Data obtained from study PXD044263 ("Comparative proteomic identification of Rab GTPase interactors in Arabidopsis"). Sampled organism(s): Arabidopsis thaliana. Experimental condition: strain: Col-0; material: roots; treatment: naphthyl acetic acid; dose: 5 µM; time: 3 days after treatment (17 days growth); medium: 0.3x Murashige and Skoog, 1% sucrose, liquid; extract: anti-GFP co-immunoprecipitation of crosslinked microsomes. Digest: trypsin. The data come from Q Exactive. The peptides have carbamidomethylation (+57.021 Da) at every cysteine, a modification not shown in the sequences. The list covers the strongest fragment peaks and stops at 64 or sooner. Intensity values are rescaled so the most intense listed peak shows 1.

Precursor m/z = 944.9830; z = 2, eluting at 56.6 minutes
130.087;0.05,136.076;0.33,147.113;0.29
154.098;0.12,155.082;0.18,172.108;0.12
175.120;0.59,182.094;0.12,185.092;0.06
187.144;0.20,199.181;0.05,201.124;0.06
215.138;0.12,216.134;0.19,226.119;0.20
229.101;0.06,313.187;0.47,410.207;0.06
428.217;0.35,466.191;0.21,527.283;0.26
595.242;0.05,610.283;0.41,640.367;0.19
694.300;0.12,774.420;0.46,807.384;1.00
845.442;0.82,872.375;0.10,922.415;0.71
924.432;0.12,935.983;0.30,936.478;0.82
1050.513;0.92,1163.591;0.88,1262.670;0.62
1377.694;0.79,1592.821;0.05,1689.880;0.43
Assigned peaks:
172.108 a2
175.120 y1
182.094 b2-H2O
185.092 PS internal
216.134 SK internal
313.187 PSK internal
428.217 PSKD internal
466.191 y3
527.283 PSKDV internal
595.242 y4
610.283 b6-NH3
640.367 PSKDVL internal
694.300 y5
807.384 y6
845.442 y14^2+
922.415 y7
935.983 parent-H2O^2+
936.478 parent-NH3^2+
1050.513 y8
1163.591 y9
1262.670 y10
1377.694 y11
1592.821 y13
1689.880 y14
Best candidate: QAPSKDVLKDLVEMCR, very high
Formula: C79H137N23O26S2
Calculated monoisotopic mass: 1887.9547 Da
Share of listed intensity explained: 81%
Neutral mass: 1887.951 Da
Residues whose order the peaks leave open: Q1-A2, S4-K5, M14-C15